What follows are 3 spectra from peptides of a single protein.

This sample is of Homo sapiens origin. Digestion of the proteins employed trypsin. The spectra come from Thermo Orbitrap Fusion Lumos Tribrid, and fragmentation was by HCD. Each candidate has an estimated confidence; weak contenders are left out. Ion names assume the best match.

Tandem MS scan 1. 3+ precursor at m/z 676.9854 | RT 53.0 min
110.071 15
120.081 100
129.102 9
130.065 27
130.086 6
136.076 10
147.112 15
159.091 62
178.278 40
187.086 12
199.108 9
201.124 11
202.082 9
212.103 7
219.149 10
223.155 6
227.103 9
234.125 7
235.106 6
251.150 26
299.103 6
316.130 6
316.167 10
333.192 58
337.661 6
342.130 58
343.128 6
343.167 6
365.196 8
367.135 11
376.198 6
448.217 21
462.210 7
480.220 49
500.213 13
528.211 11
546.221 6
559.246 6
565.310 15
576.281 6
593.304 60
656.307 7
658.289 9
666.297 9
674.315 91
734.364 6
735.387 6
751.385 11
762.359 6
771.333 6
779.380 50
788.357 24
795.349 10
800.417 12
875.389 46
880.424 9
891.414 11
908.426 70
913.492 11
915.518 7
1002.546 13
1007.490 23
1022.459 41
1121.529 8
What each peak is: {"120.081": "Imm-F", "674.315": "y5", "908.426": "b7", "159.091": "Imm-W", "593.304": "b5", "333.192": "y2", "342.130": "int(PED)", "779.380": "b6", "480.220": "b4", "875.389": "y7", "1022.459": "y8", "251.150": "b2", "788.357": "y6", "1007.490": "b8", "448.217": "y3", "110.071": "Imm-H", "147.112": "y1", "565.310": "a5", "367.135": "int(HND)", "528.211": "int(PEDW)", "751.385": "a6", "316.167": "y2-NH3", "227.103": "int(PE)", "129.102": "y1-H2O", "202.082": "int(SN)", "199.108": "int(PE-CO)", "365.196": "b3", "1121.529": "y9", "212.103": "int(NP)", "656.307": "y5-H2O", "462.210": "b4-H2O", "316.130": "int(WE)", "559.246": "y4-H2O", "576.281": "b5-NH3", "223.155": "a2", "337.661": "y5 2+", "771.333": "y6-NH3", "762.359": "b6-NH3", "235.106": "int(FS)", "130.086": "y1-NH3"}
Best match: LHNDLWEVFSNPEDWK, 0.99

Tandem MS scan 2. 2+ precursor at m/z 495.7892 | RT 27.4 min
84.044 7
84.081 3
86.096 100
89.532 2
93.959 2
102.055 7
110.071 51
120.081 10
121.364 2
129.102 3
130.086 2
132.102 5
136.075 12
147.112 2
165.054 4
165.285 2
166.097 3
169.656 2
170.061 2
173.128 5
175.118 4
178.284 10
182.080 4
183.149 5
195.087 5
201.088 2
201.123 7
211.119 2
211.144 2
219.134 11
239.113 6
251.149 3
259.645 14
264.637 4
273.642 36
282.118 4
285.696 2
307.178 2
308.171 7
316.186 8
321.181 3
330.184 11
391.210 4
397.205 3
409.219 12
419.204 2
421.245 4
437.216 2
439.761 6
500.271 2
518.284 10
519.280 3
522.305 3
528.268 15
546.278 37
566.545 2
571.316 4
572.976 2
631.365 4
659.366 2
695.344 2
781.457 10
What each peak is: {"86.096": "Imm-L/I", "110.071": "Imm-H", "546.278": "b5", "273.642": "b5 2+", "528.268": "b5-H2O", "409.219": "b4", "219.134": "y2", "330.184": "b6 2+", "518.284": "a5", "308.171": "int(LGH)", "201.123": "y2-H2O", "239.113": "b2", "195.087": "int(GH)", "132.102": "y1", "264.637": "b5-H2O 2+", "391.210": "b4-H2O", "631.365": "a6", "251.149": "int(HL)", "321.181": "b6-H2O 2+", "659.366": "b6", "211.119": "a2"}
Best match: HTLGHLLSL, 0.98

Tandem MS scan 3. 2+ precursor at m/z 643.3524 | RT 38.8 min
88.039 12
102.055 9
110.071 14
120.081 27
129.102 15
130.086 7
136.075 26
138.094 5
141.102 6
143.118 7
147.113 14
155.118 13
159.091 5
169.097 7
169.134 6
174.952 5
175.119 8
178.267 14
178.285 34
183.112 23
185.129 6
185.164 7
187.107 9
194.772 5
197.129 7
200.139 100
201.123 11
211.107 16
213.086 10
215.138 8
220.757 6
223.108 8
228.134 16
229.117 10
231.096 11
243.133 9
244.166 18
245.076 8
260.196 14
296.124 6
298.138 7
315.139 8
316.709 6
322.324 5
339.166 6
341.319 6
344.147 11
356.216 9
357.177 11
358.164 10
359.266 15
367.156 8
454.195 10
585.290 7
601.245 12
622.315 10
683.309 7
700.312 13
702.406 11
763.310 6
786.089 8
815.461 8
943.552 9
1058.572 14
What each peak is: {"200.139": "a2", "228.134": "b2", "211.107": "b2-NH3", "129.102": "y1-H2O", "359.266": "y3", "1058.572": "y10", "260.196": "y2", "147.113": "y1", "88.039": "Imm-D", "357.177": "int(LDGA)", "702.406": "y6", "344.147": "int(DEV)", "454.195": "b5-NH3", "358.164": "int(LDE)", "943.552": "y9", "102.055": "Imm-E", "130.086": "y1-NH3"}
Best match: NLDGALDEVVLK, 0.99

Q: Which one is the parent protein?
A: Procollagen-lysine,2-oxoglutarate 5-dioxygenase 1 (PLOD1, Q02809).

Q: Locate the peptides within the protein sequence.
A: NLDGALDEVVLK (209-220), HTLGHLLSL (500-508), LHNDLWEVFSNPEDWK (516-531).

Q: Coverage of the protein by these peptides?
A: 37 of the 727 residues, or 5%.